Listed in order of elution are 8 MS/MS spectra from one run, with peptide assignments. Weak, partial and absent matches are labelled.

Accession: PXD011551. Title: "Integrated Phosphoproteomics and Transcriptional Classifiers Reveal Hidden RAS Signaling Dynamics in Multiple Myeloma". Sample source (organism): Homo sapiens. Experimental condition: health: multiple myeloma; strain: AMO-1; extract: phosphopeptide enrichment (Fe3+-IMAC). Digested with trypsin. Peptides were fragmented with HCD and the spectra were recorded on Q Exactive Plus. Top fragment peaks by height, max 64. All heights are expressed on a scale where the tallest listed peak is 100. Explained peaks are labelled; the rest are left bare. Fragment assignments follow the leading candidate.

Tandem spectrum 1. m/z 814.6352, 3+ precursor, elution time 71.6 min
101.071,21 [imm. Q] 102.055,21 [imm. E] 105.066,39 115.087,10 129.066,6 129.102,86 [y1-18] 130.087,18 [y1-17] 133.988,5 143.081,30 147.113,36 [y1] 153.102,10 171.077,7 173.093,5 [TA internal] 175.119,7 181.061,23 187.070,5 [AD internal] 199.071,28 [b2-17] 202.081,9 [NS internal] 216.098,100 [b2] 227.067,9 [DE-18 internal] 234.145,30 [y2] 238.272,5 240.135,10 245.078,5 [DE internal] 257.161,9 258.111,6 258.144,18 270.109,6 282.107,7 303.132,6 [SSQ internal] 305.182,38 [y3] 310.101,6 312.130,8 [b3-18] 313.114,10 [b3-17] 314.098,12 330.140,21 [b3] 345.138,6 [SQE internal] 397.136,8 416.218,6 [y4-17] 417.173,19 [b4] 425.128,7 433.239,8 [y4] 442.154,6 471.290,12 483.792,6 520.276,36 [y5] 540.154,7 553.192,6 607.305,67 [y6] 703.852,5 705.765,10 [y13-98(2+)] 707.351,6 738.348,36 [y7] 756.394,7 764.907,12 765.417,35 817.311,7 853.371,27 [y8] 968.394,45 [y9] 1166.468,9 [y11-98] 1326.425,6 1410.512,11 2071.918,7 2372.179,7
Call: SQNSQESTADES(+79.97)EDDMSSQASK as its M+1 isotope (prob. 70%); else SQNSQES(+79.97)TADESEDDMSSQASK as its M+1 isotope (prob. 20%); else SQNSQEST(+79.97)ADESEDDMSSQASK as its M+1 isotope (prob. 5%)
These differ only in where the modification sits.
From protein: Fanconi anemia group D2 protein (FANCD2, Q9BXW9)
Protein positions: 1401-1422
Taxon: Homo sapiens

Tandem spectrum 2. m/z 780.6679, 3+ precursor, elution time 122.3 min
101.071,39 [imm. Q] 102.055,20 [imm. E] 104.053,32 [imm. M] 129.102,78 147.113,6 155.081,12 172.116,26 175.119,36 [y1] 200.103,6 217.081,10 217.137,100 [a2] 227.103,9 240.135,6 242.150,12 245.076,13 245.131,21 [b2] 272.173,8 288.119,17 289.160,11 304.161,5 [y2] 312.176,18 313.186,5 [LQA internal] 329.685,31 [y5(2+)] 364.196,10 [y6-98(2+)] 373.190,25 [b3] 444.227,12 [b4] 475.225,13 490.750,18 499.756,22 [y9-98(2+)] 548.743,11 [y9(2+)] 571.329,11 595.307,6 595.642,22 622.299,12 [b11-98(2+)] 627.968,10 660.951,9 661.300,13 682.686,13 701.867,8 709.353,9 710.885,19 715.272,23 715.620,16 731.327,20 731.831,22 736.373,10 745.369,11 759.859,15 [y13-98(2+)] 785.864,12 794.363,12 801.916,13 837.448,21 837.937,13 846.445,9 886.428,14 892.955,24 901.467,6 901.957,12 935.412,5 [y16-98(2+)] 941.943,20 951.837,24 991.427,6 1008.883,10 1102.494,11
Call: MLQAIS(+79.97)PKQS(+79.97)PSSS(+79.97)PTRER (prob. 90%)
Modified residues: phosphorylation on S6, phosphorylation on S10 and phosphorylation on S14
Molecular formula: C87H153N28O39P3S
Explained intensity: 37%
From protein: Choline-phosphate cytidylyltransferase A (PCYT1A, P49585)
Protein positions: 310-328
Taxon: Homo sapiens

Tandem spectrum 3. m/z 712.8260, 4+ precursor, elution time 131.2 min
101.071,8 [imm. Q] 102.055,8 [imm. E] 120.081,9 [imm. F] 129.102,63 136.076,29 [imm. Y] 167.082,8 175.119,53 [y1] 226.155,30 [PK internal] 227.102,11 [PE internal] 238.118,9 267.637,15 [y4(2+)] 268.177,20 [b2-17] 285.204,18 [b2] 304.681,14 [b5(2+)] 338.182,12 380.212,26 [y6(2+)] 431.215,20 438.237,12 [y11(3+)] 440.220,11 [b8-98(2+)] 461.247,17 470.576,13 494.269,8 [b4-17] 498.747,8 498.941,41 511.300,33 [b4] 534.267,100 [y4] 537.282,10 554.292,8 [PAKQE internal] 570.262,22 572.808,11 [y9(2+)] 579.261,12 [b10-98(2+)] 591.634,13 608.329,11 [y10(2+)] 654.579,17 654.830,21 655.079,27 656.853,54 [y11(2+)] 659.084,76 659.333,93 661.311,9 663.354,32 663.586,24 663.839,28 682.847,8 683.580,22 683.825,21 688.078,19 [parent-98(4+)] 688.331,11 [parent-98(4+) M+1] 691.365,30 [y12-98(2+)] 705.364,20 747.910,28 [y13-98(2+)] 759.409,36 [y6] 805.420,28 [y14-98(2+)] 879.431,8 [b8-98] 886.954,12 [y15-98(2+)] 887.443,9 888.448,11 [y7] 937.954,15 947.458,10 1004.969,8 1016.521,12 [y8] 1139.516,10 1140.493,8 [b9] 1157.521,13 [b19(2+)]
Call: KRPEPS(+79.97)SDYDLS(+79.97)PAKQEPKPFDR as its M+1 isotope (prob. 55%); else KRPEPSS(+79.97)DYDLS(+79.97)PAKQEPKPFDR as its M+1 isotope (prob. 45%)
These differ only in where the modification sits.
From protein: BCL-6 corepressor (BCOR, Q6W2J9)
Protein positions: 1399-1421
Taxon: Homo sapiens

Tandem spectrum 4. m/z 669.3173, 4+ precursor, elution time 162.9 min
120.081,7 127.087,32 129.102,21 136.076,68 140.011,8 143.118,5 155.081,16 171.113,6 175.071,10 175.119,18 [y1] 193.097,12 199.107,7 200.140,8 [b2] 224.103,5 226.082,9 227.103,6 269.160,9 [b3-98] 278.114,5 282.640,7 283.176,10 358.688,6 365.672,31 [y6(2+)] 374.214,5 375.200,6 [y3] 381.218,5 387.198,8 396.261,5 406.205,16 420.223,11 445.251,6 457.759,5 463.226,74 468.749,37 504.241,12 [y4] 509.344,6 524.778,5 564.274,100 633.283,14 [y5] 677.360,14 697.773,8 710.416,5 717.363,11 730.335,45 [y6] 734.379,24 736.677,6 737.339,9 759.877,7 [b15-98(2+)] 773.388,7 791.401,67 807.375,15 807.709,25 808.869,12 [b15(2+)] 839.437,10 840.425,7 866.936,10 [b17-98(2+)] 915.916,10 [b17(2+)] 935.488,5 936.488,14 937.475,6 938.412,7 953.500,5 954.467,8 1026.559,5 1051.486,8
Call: KAS(+79.97)PEAASTPRDPIDVDLPEEAER as its M+1 isotope (prob. 75%); else KASPEAAS(+79.97)TPRDPIDVDLPEEAER as its M+1 isotope (prob. 10%); else KASPEAAST(+79.97)PRDPIDVDLPEEAER as its M+1 isotope (prob. 5%)
These differ only in where the modification sits.
From protein: Protein PML (PML, P29590)
Protein positions: 401-424
Taxon: Homo sapiens

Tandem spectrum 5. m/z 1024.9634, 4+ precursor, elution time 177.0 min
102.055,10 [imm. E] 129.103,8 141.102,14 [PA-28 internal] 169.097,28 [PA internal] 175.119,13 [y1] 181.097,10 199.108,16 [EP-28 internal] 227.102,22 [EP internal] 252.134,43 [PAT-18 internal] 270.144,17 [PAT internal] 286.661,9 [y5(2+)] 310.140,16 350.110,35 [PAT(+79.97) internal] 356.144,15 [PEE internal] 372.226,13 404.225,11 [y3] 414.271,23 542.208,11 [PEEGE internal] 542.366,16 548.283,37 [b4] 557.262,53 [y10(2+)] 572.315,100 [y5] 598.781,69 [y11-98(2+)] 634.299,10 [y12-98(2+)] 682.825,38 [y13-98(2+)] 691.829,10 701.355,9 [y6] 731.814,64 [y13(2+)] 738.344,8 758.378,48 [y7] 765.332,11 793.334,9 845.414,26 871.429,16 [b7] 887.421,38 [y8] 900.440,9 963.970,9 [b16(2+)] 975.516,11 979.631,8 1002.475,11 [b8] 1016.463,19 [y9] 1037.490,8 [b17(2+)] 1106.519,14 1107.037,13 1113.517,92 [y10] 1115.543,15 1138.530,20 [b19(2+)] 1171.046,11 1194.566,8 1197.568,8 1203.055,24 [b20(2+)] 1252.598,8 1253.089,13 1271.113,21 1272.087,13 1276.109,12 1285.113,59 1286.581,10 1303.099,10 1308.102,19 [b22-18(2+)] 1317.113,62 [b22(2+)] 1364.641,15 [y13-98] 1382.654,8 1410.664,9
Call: RYVEPPEMIGPM(+15.99)RPEQFSDEVEPAT(+79.97)PEEGEPATQR as its M+2 isotope (prob. 95%)
Modified residues: oxidation on M12 and phosphorylation on T25
Molecular formula: C172H265N46O64PS2
Explained intensity: 71%

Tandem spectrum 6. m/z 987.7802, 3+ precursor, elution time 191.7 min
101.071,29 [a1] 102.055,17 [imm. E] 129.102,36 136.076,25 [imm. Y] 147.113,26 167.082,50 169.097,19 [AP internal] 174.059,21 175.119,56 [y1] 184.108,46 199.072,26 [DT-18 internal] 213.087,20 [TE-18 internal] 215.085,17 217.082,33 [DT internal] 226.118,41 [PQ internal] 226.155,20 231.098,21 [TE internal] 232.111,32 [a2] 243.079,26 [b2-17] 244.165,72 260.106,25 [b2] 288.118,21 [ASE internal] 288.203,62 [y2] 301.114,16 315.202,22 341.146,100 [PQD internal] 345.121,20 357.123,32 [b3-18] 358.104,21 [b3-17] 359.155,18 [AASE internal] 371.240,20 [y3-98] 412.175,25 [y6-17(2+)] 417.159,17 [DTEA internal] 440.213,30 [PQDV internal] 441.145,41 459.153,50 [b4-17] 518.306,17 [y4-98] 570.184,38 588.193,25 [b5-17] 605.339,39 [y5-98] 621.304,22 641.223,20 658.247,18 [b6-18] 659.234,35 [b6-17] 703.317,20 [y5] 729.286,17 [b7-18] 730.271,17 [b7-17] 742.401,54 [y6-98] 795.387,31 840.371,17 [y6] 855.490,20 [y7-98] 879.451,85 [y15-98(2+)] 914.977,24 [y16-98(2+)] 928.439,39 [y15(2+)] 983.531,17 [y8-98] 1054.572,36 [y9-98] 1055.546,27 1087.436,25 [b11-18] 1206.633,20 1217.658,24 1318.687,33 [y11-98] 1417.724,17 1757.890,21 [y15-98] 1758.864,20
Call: QMDTEAAASEAPQDVTYAQLHSFT(+79.97)LR as its M+1 isotope (prob. 98%)
Modified residues: phosphorylation on T24
Molecular formula: C123H191N34O47PS
Explained intensity: 69%
From protein: Leukocyte immunoglobulin-like receptor subfamily B member 4 (LILRB4, Q8NHJ6)
Protein positions: 396-421
Taxon: Homo sapiens

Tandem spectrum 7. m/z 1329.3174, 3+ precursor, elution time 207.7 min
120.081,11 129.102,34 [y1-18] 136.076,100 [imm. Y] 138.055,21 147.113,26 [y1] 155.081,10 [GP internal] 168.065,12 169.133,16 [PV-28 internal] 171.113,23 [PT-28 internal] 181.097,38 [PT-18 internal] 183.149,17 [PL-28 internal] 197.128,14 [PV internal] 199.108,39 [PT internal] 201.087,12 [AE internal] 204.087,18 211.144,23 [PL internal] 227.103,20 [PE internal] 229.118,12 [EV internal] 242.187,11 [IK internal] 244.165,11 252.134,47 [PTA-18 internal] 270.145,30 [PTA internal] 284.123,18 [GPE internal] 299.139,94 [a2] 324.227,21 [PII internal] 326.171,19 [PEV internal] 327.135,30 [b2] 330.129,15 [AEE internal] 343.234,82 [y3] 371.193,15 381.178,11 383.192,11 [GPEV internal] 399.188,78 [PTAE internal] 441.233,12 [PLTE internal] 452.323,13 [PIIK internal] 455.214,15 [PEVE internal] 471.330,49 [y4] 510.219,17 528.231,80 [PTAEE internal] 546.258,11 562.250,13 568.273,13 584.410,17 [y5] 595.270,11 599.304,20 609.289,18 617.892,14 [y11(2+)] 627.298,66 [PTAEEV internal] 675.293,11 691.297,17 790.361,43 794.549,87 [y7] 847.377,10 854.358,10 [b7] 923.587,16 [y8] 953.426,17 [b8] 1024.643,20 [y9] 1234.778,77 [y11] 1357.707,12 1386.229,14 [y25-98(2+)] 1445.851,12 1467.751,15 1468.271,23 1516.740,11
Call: YYPTAEEVYGPEVETIVQEEDT(+79.97)QPLTEPIIKPVK as its M+1 isotope (prob. 65%); else YYPTAEEVYGPEVET(+79.97)IVQEEDTQPLTEPIIKPVK as its M+1 isotope (prob. 25%)
These differ only in where the modification sits.
From protein: 116 kDa U5 small nuclear ribonucleoprotein component (EFTUD2, Q15029)
Protein positions: 65-98
Taxon: Homo sapiens

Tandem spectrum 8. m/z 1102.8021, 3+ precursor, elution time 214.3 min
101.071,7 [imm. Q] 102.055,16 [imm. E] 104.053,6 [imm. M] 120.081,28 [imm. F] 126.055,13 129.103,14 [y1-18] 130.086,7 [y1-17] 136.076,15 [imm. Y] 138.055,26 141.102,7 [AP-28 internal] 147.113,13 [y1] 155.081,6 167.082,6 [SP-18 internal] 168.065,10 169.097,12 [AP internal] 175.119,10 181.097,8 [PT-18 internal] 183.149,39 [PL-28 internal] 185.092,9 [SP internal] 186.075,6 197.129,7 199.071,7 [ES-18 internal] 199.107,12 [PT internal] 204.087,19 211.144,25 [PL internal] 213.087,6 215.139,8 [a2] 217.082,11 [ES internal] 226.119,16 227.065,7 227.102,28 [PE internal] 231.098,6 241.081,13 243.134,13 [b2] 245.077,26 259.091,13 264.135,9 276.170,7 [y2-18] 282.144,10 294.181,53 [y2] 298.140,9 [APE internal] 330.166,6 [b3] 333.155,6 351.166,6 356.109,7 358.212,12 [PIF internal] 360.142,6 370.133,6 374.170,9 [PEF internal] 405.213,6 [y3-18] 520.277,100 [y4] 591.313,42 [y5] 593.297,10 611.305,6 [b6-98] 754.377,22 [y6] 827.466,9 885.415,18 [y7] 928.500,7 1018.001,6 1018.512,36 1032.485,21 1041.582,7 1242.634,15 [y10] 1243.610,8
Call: LESPTT(+79.97)PLLDDMDGSQDS(+79.97)PIFMYAPEFK as its M+2 isotope (prob. 45%); else LESPTTPLLDDMDGS(+79.97)QDS(+79.97)PIFMYAPEFK as its M+2 isotope (prob. 15%); else LESPT(+79.97)TPLLDDMDGSQDS(+79.97)PIFMYAPEFK as its M+2 isotope (prob. 15%); else LESPTT(+79.97)PLLDDMDGS(+79.97)QDSPIFMYAPEFK as its M+2 isotope (prob. 5%)
These differ only in where the modification sits.